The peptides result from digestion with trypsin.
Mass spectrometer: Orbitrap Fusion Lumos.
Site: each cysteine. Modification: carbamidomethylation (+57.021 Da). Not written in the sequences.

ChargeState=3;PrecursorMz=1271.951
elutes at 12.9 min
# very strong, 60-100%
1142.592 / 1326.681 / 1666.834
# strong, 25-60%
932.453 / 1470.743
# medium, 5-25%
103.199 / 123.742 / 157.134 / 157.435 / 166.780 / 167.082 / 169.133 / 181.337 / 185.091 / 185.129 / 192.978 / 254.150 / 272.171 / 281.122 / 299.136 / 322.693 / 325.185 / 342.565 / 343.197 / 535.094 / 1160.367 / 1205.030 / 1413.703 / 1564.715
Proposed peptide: ALASIYSPDHTSSSFPSNPSTPVGSPSPLTGTSQWPR - highly likely, 90%
PTMs: none | Calculated monoisotopic mass: 3812.8282 Da | Intensity explained: 79% | Backbone bonds with an ion: 10 of 36 | Neutral mass: 3812.831 Da | Residues the ladder does not order: A1-L2, A3-S4, I5-F15, P16-T21, P22-V23, P26-S27, P28-L29, T30-W35, P36-R37
Matched peaks:
y12	1326.681
y16	1666.834
y10	1142.592
y14	1470.743
y8	932.453
b4-H2O	325.185
internal-PSN	299.136
y13	1413.703
y2	272.171
b15	1564.715
internal-PVG	254.150
b4	343.197
internal-PSN-H2O	281.122
b2	185.129
a2	157.134
internal-SP	185.091
internal-SP-H2O	167.082